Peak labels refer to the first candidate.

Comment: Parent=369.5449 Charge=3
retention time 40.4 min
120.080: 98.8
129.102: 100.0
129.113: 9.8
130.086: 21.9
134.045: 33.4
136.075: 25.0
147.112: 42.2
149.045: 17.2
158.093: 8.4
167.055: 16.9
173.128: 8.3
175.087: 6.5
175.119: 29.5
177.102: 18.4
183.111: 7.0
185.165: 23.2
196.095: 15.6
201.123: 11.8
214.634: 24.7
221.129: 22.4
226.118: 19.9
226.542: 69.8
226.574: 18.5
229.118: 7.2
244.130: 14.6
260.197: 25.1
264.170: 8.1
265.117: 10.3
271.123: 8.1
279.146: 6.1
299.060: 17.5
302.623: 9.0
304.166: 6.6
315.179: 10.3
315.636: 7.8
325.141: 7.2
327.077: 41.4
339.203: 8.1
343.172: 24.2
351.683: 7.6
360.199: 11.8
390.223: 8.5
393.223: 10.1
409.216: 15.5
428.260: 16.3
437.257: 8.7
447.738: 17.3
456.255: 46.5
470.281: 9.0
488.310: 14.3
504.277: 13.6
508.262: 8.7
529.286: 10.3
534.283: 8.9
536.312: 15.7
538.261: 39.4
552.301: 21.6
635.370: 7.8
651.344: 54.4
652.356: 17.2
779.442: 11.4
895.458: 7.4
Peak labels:
120.080 → imm F
651.344 → y5
538.261 → y4
175.119 → y1
185.165 → a2
447.738 → y7++
409.216 → y3
504.277 → y8++
779.442 → y6
393.223 → b7++
129.113 → imm R
390.223 → y6++
158.093 → y1-NH3
Likeliest peptide: VIDKLESFR
How sure: confident, 99%
Formula: C50H83N13O15
Calculated monoisotopic mass: 1105.6132 Da
Matched intensity: 27%
Cleavages seen: 8 of 8
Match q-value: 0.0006
Protein: OsmC family peroxiredoxin (CBS1_03415, A0ABX5QR07)
Observed mass: 1105.613 Da

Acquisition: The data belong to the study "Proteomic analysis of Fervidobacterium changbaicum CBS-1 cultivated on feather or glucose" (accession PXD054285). This one is from Fervidobacterium changbaicum. Recorded for this sample: strain: CBS-1; genome: CP026721. The protease here was trypsin. What were the spectra measured on? Orbitrap Exploris 480.